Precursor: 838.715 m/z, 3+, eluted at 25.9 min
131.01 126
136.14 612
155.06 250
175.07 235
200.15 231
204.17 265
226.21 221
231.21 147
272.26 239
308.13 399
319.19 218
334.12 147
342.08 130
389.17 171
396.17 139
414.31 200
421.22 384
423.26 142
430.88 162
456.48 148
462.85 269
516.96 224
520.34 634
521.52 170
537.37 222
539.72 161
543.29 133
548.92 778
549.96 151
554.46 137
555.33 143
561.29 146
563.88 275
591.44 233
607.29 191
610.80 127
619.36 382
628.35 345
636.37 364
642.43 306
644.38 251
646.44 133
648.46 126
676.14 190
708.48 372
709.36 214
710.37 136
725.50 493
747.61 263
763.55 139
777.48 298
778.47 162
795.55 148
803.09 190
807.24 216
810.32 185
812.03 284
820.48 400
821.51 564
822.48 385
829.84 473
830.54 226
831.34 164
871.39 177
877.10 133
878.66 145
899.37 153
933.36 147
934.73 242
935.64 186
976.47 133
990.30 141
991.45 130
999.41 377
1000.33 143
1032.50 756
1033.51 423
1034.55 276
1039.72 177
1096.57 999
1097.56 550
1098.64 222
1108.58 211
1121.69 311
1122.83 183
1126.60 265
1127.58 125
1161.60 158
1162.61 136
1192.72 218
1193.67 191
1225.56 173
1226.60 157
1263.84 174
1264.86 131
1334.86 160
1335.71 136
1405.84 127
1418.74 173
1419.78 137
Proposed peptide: VAHIVAGEM(ox)DSYEPGAYTEGVM(ox)R
Certainty: high
PTMs: oxidation on M9 and oxidation on M22
Monoisotopic mass: 2513.1203 Da
Matched intensity: 36%
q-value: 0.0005
Species: Mus musculus
Order taken from the database: V1-H3, I4-V5, D10-S11, G15-A16, E19-M22
Ion assignments: immonium Y 136.14; y1 175.07; b3 308.13; y3 or b4 421.22; b9++ 462.85; b5 520.34; b5 isotope 521.52; y10++ 548.92; b11++ 563.88; b6 591.44; y5 607.29; b12-H2O++ 636.37; b7 648.46; y6 708.48; y6 isotope 709.36; b8 777.48; b8 isotope 778.47; y7 871.39; y9 999.41; y9 isotope 1000.33; y10 1096.57; y10 isotope 1097.56; b11 1126.60; b11 isotope 1127.58; b22-H2O++ 1161.60; y11 1225.56; y11 isotope 1226.60

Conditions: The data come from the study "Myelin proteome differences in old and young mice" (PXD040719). Derived from Mus musculus. Enzymatic digestion was performed using trypsin. Acquired on Orbitrap Fusion Lumos with HCD. Expect fragment mass errors of up to 0.5 m/z.